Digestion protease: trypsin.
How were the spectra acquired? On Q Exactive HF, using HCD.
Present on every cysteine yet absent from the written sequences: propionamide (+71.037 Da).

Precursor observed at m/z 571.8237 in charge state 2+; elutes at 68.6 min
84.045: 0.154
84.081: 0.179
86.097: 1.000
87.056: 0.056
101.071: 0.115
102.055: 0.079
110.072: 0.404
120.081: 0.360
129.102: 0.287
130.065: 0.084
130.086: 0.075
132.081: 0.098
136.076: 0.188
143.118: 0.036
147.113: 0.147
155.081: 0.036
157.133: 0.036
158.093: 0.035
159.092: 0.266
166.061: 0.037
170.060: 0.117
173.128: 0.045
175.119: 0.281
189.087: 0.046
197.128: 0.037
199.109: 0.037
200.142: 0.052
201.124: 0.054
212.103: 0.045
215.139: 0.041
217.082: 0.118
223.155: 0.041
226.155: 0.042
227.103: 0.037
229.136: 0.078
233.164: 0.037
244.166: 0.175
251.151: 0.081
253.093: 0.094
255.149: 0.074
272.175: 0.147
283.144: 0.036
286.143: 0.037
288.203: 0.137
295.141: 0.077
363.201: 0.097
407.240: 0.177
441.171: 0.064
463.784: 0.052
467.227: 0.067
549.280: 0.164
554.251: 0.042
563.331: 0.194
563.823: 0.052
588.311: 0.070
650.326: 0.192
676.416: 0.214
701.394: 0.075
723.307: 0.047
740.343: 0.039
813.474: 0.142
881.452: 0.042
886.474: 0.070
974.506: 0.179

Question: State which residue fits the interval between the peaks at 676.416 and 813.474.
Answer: Gap 137.058: histidine (H), residue mass 137.059.

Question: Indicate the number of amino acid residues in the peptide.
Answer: 9 residues long.

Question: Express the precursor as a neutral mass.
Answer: Taking the proton mass 1.00728 off the m/z and then multiplying by 2 gives 1141.633 Da.

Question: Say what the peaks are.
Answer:
* 175.119 = y1
* 563.331 = y4
* 676.416 = y5
* 813.474 = y6
* 407.240 = y6^2
* 463.784 = y7^2
* 217.082 = b2
* 467.227 = b4
* 158.093 = y1-NH3
* 189.087 = a2
* 223.155 = int(IH-CO)
* 251.151 = int(IH)
* 84.045 = imm. E-H2O
* 86.097 = imm. L/I
* 101.071 = imm. Q
* 102.055 = imm. E
* 110.072 = imm. H
* 120.081 = imm. F

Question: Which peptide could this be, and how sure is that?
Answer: SEIHLFLQR
Conf.: 98%
Competing matches: none in contention

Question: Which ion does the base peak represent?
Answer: m/z 86.097 is due to imm. L/I, that is, the immonium ion of leucine or isoleucine.

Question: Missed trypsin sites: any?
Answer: It has none.

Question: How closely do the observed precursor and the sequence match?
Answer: Calculation gives m/z 571.8195, hence an error of +7.4 ppm.